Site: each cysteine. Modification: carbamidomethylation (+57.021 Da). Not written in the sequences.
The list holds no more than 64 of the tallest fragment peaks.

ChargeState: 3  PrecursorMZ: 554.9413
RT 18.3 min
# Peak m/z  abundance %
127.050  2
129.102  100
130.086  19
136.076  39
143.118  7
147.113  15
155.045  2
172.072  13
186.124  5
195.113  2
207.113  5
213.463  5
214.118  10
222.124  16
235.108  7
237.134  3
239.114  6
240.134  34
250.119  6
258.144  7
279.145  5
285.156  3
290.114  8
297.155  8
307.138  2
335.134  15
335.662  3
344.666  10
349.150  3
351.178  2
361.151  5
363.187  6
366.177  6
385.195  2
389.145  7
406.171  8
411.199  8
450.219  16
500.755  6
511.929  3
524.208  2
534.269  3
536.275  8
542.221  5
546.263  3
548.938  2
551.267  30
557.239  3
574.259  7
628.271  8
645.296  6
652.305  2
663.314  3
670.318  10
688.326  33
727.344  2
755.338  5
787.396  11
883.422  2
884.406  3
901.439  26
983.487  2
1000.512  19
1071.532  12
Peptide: EKGNYAVNVHTSSEK (confident, 99%)
Elemental formula: C70H111N21O26
Theoretical neutral mass: 1661.8009 Da
Intensity explained: 81%
Order not fixed by the main ion series: G3-Y5, S13-E14
Assignments:
y1: 147.113
y3: 363.187
y4: 450.219
y5: 551.267
y6: 688.326
y6²⁺: 344.666
y7: 787.396
y8: 901.439
y9: 1000.512
y9²⁺: 500.755
y10²⁺: 536.275
y14³⁺: 511.929
b2: 258.144
b6: 663.314
y1-H2O: 129.102
y1-NH3: 130.086
y6-H2O: 670.318
y6-H2O²⁺: 335.662
y7-H2O²⁺: 385.195
y8-H2O: 883.422
y8-NH3: 884.406
y9-NH3: 983.487
b2-H2O: 240.134
b3-H2O: 297.155
b4-H2O: 411.199
b5-H2O: 574.259
b6-H2O: 645.296
prec-H2O³⁺: 548.938
int(GN): 172.072
int(KG): 186.124
int(YA-CO): 207.113
int(VN): 214.118
int(YA): 235.108
int(VH): 237.134
int(HT): 239.114
int(AVN): 285.156
int(GNY): 335.134
int(NYA): 349.150
int(NVH): 351.178
int(GNYA): 406.171
imm. Y: 136.076

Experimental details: The material is from Dreissena polymorpha. Proteolytic enzyme: trypsin. Instrument for these spectra: Q Exactive HF.